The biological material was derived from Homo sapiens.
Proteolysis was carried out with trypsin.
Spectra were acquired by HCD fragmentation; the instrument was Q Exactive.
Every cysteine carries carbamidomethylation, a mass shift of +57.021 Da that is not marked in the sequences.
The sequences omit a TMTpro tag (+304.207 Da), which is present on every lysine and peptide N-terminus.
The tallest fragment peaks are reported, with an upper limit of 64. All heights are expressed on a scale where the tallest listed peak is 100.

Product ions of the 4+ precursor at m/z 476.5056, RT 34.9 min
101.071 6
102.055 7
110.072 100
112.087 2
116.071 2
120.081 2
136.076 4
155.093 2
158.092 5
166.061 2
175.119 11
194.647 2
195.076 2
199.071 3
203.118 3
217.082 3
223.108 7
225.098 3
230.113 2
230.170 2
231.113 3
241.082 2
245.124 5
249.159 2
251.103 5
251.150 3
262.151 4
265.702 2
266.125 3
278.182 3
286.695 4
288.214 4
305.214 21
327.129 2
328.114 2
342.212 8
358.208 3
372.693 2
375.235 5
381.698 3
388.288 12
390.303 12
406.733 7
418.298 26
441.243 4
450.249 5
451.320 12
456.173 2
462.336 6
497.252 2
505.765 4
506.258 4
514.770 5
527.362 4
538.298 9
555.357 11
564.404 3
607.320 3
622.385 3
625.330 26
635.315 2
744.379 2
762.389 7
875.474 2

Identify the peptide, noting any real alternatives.
IHQESELHSYLSR (0.99)

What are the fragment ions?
{"101.071": "Imm-Q", "102.055": "Imm-E", "110.072": "Imm-H", "112.087": "Imm-R-NH3", "136.076": "Imm-Y", "158.092": "y1-NH3", "175.119": "y1", "199.071": "int. ES-H2O", "217.082": "int. ES", "223.108": "int. SY-CO", "225.098": "int. HS", "245.124": "y2-NH3", "251.103": "int. SY", "251.150": "int. LH", "262.151": "y2", "266.125": "int. HQ", "278.182": "b2++", "305.214": "whole tag", "342.212": "b3++", "358.208": "y3-NH3", "372.693": "y6-H2O++", "375.235": "y3", "381.698": "y6++", "390.303": "a1", "406.733": "b4++", "418.298": "b1", "441.243": "b5-H2O++", "450.249": "b5++", "505.765": "b6-H2O++", "506.258": "b6-NH3++", "514.770": "b6++", "527.362": "a2", "538.298": "y4", "555.357": "b2", "607.320": "y5-H2O", "625.330": "y5", "744.379": "y6-H2O", "762.389": "y6", "875.474": "y7"}

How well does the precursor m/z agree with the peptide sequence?
Error +0.7 ppm vs. calculated m/z 476.5053.

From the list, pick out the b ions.
b1, b2, b3, b4, b5 and b6.